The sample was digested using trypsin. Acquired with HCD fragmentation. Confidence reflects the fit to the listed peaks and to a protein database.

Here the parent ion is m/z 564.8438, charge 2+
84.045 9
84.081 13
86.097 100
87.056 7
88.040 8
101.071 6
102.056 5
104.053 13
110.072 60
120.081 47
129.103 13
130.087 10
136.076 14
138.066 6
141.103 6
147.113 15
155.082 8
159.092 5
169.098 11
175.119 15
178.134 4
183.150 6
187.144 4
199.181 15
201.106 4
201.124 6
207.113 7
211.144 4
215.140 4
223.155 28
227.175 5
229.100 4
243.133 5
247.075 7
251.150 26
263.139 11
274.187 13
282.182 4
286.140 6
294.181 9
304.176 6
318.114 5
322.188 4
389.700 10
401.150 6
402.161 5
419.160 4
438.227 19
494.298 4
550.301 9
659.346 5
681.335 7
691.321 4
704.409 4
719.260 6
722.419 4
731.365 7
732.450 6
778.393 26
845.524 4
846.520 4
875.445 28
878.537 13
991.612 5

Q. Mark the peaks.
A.
- immonium K-NH3, 84.08
- immonium L/I, 86.10
- immonium H, 110.07
- immonium F, 120.08
- y1-H2O, 129.10
- y1-NH3, 130.09
- y1, 147.11
- internal LS, 201.12
- a2, 223.16
- b2, 251.15
- y2, 294.18
- b3-H2O, 304.18
- b3, 322.19
- y4, 494.30
- b7-H2O, 704.41
- b7, 722.42
- y8, 878.54
- y9, 991.61

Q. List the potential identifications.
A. HLALSLSLFK
ID confidence: 0.99
Lower-ranked matches: none
Looks chimeric with: MDATANDVPPMFEVR, charge 3, m/z 564.93; its peaks: y1 175.12, b2 247.08, y2 274.19, b3 318.11, b4 419.16, y4 550.30, y5 681.34, y6 778.39, y7 875.45